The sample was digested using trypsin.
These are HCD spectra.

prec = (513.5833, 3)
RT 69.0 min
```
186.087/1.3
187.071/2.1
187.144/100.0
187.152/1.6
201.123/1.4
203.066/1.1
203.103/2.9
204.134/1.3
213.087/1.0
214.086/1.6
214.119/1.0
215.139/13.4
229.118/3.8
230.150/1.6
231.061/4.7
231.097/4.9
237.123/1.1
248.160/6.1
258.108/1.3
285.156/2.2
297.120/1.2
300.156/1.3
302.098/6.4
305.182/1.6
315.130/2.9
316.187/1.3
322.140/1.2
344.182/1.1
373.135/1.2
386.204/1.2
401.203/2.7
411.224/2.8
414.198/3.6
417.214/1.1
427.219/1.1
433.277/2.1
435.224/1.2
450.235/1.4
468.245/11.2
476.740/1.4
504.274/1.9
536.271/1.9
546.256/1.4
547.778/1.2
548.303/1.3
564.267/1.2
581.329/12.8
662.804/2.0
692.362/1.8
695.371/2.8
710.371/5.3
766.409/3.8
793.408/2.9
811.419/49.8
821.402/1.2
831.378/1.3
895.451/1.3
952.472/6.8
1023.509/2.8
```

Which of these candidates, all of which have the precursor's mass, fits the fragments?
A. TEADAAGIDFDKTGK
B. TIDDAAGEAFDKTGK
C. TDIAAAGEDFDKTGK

TIDDAAGEAFDKTGK, choice B.

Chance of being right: 99%
Annotated peaks: 204.134 [y2], 305.182 [y3], 433.277 [y4], 548.303 [y5], 695.371 [y6], 766.409 [y7], 895.451 [y8], 952.472 [y9], 476.740 [y9++], 1023.509 [y10], 547.778 [y11++], 662.804 [y13++], 215.139 [b2], 187.144 [a2], 187.071 [DA internal], 201.123 [ID-CO internal], 203.066 [DD-CO internal], 229.118 [ID internal], 230.150 [KT internal], 231.061 [DD internal], 258.108 [DAA internal], 302.098 [DDA internal], 315.130 [DAAG internal], 373.135 [DDAA internal]
Probably co-isolated: TITEIGYTK/2 at m/z 513.28, with 248.160 [y2], 316.187 [b3], 411.224 [y3], 468.245 [y4], 581.329 [y5], 710.371 [y6], 811.419 [y7]